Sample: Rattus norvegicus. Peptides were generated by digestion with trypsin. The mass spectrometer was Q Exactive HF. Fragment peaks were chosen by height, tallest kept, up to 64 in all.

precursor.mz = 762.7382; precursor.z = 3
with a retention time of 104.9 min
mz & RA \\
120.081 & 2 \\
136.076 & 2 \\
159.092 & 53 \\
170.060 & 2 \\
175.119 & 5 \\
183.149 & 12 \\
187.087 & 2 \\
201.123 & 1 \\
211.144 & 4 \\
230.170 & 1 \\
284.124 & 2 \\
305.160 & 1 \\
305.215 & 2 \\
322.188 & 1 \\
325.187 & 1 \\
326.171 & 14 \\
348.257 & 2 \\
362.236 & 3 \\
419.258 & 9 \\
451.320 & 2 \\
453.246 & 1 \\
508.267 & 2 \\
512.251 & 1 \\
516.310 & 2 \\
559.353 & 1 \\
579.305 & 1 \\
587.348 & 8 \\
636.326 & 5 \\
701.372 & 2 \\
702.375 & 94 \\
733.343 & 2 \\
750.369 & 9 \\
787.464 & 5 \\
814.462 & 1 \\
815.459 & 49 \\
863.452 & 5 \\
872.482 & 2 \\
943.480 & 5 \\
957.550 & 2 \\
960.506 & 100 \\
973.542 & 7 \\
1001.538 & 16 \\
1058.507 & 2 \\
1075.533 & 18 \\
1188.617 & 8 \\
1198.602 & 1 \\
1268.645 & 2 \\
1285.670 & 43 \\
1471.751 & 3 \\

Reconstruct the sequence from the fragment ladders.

The precursor ion (m/z 762.7382, charge 3+) has a neutral mass of 2285.193 Da.

Beginning at water plus a proton (19.018), read the y ions from the C-terminus:
y1 175.119: +156.101 = R
y2 322.188: +147.069 = F
y3 508.267: +186.079 = W
y4 579.305: +71.038 = A
y5 636.326: +57.021 = G
y6 750.369: +114.043 = N
y7 863.452: +113.083 = L/I
y8 960.506: +97.054 = P
y9 1075.533: +115.027 = D
y10 1188.617: +113.084 = L/I
y11 1285.670: +97.053 = P
y12 1471.751: +186.081 = W
The gap from the last y ion to the whole peptide (MH+) is 814.45, which corresponds to unidentified residues

Here is the b series, read from the N-terminus and starting from a proton (1.007):
b1 362.236: +361.229 = G with the terminal +304.21
b2 419.258: +57.022 = G
b3 516.310: +97.052 = P
b4 587.348: +71.038 = A
b5 702.375: +115.027 = D
b6 815.459: +113.084 = L/I
b7 1001.538: +186.079 = W

The peptide comes out as (tmtpro)-GGPADIWPLDPLNGAWFR, calculated mass 2285.192 Da. These steps cannot tell L from I.

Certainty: high, 99%
Annotated peaks: 120.08: immonium F; 159.09: immonium W; 175.12: y1; 183.15: int PL-28; 211.14: int PL; 284.12: int PAD; 305.16: y2-17; 305.22: whole tag; 322.19: y2; 325.19: int PLN; 326.17: int PLD; 362.24: b1; 419.26: b2; 453.25: int PLNGA; 508.27: y3; 512.25: int DIWP; 516.31: b3; 559.35: a4; 579.31: y4; 587.35: b4; 636.33: y5; 702.38: b5; 733.34: y6-17; 750.37: y6; 787.46: a6; 815.46: b6; 863.45: y7; 943.48: y8-17; 960.51: y8; 973.54: a7; 1001.54: b7; 1058.51: y9-17; 1075.53: y9; 1188.62: y10; 1268.65: y11-17; 1285.67: y11; 1471.75: y12